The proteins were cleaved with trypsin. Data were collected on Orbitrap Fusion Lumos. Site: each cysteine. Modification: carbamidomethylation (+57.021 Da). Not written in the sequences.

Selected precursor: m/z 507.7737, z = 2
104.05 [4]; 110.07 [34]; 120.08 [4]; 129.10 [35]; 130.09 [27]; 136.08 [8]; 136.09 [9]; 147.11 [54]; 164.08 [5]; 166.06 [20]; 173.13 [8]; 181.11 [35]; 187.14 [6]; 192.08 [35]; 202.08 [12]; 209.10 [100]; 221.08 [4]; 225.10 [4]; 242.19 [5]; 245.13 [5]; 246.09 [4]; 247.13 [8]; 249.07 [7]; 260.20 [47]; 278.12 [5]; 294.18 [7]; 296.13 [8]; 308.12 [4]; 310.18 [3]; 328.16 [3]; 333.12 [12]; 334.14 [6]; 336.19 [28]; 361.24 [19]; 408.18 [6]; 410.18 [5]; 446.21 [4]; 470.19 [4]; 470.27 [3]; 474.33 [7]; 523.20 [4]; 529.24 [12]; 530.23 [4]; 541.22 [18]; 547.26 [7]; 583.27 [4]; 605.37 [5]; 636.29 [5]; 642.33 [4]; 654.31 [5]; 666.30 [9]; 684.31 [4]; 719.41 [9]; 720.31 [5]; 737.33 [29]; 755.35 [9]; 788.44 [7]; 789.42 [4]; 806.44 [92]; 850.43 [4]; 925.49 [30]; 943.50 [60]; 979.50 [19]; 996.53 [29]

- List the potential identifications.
  AHSNMLTIK
Match confidence: 0.99

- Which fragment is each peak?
  104.05 [Imm-M], 110.07 [Imm-H], 129.10 [y1-H2O], 130.09 [y1-NH3], 147.11 [y1], 181.11 [a2], 202.08 [int(SN)], 209.10 [b2], 225.10 [int(HS)], 242.19 [y2-H2O], 245.13 [int(ML)], 246.09 [int(NM)], 260.20 [y2], 278.12 [b3-H2O], 294.18 [y5-H2O^2], 296.13 [b3], 333.12 [int(SNM)], 361.24 [y3], 410.18 [b4], 446.21 [int(SNML)], 474.33 [y4], 523.20 [b5-H2O], 541.22 [b5], 605.37 [y5], 636.29 [b6-H2O], 654.31 [b6], 719.41 [y6], 737.33 [b7-H2O], 755.35 [b7], 788.44 [y7-H2O], 789.42 [y7-NH3], 806.44 [y7], 850.43 [b8-H2O], 925.49 [y8-H2O], 943.50 [y8]

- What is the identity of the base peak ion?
  m/z 209.10 represents b2, namely the first 2 residues (AH), charge 1+.

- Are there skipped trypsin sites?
  Missed sites: 0.

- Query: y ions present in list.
  y1, y2, y3, y4, y5, y6, y7 and y8.

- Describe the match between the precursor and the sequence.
  The calculated value is m/z 507.7737, and the resulting error is 0.0 ppm.